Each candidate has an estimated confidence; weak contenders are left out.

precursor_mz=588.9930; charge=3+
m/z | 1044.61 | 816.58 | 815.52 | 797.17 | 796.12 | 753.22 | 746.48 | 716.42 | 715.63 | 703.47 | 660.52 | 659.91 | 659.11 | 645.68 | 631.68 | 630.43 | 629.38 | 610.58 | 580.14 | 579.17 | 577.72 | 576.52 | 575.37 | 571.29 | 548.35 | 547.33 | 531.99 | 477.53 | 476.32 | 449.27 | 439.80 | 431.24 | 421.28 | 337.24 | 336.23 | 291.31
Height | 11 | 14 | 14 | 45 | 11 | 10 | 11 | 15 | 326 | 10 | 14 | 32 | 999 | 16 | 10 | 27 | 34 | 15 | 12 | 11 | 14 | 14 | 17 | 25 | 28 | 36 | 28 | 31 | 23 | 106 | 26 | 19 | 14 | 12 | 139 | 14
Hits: {"DGYIPNAIHIPLSQVK": "probable, 90%"}
Mods: none
Formula: C81H129N21O23
Calculated mass: 1763.9570 Da
Precursor mass error: +0.1 ppm
Explained intensity: 78%
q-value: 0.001
Neutral mass: 1763.957 Da
Order not fixed by the main ion series: D1-G2, P5-K16
Peaks accounted for: [(336.23, "b3"), (439.80, "y12^3"), (449.27, "b4"), (477.53, "y13^3"), (531.99, "y14^3"), (659.11, "y12^2"), (715.63, "y13^2"), (797.17, "y14^2")]

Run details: The study covers Bathymodiolus thermophilus and Bathymodiolus azoricus. Sample conditions: material: gill tissue. The sample was digested using trypsin. Fragment masses are of low resolution, good to about 0.5 m/z.